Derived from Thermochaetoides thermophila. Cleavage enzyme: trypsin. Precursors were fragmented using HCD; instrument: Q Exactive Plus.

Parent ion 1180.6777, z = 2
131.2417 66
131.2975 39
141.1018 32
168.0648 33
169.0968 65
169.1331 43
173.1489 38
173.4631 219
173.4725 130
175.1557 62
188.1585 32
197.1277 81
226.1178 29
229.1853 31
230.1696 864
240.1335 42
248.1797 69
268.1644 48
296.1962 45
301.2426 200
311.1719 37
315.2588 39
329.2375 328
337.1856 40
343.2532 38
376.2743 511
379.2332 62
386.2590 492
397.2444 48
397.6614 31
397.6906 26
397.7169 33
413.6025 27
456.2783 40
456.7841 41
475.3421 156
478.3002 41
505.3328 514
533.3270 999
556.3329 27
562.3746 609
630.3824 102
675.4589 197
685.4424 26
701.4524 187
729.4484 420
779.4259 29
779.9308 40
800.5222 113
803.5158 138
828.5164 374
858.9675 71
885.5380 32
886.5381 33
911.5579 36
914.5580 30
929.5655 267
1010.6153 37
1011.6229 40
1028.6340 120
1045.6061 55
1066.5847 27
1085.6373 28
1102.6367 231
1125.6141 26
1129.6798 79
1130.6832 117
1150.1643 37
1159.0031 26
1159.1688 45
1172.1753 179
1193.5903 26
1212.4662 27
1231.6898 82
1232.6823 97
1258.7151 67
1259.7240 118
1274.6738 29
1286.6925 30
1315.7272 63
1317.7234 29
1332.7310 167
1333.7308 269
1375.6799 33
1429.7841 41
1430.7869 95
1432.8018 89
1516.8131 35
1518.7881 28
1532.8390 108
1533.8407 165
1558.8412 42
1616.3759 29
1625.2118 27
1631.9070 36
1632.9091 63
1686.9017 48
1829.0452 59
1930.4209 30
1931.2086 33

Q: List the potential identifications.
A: [TMT6plex]-VGFPVVTVTEGNQQISVK[TMT6plex] (0.99)

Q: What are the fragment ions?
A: 169.1331: int. PV-CO, 197.1277: int. PV, 230.1696: tag ion, 296.1962: int. PVV, 301.2426: a1, 329.2375: b1, 376.2743: y1, 386.2590: b2, 397.2444: int. PVVT, 475.3421: y2, 505.3328: a3, 533.3270: b3, 562.3746: y3, 630.3824: b4, 675.4589: y4, 701.4524: a5, 729.4484: b5, 800.5222: a6, 803.5158: y5, 828.5164: b6, 911.5579: b7-H2O, 929.5655: b7, 1010.6153: b8-H2O, 1011.6229: b8-H2O isotope, 1028.6340: b8, 1102.6367: y8, 1129.6798: b9, 1172.1753: p-NH3++, 1231.6898: y9, 1258.7151: b10, 1332.7310: y10, 1333.7308: y10 isotope, 1429.7841: b12, 1532.8390: y12, 1533.8407: y12 isotope, 1631.9070: y13, 1632.9091: y13 isotope